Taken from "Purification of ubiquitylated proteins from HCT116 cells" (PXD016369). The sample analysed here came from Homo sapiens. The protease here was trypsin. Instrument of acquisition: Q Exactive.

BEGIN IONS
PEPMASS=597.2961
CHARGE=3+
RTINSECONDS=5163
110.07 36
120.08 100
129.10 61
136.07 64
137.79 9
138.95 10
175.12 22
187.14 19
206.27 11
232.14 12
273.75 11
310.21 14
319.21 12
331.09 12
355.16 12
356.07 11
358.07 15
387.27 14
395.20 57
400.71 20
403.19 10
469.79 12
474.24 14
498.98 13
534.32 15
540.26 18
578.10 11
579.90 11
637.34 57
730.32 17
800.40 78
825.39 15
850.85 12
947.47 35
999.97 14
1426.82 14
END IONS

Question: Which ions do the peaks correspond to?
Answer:
imm. F 120.08
imm. Y 136.07
y_1 175.12
y_2 232.14
b_3-H2O 355.16
y_3 395.20
y_5²⁺ 400.71
y_6²⁺ 474.24
y_4 637.34
b_6 730.32
y_5 800.40
b_7-H2O 825.39
y_6 947.47

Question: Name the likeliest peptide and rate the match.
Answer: EKDLEDLFYK[GG]YGR - confident

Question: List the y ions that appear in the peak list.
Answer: y1, y2, y3, y4, y5 and y6.